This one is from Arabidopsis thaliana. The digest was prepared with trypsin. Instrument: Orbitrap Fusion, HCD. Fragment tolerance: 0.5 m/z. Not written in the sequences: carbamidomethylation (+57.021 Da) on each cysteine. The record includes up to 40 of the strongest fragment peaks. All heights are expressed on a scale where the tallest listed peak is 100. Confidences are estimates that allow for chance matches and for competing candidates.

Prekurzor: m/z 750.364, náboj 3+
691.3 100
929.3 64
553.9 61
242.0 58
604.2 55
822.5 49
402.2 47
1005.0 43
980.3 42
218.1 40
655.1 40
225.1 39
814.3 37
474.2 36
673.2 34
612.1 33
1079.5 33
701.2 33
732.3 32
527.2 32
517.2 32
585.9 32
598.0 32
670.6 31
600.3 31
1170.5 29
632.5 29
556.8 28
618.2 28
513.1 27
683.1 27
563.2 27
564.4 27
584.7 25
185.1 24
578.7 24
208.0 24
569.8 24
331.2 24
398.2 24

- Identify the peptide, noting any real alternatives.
    IQSEAEHFLDVSAMSSDAIAK (almost certain, 99%)

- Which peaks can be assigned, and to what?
  - y2, 218.1
- y3, 331.2
- y4, 402.2
- y5, 517.2
- y6, 604.2
- y7, 691.3
- y8, 822.5
- y10, 980.3
- y11, 1079.5
- y19++, 1005.0
- b2, 242.0
- b7++, 398.2
- b10, 1170.5
- b10++, 585.9
- y12++ or y17+++, 598.0

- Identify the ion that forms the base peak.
  For m/z 691.3, the assignment is y7: the last 7 residues (SSDAIAK), charge 1+.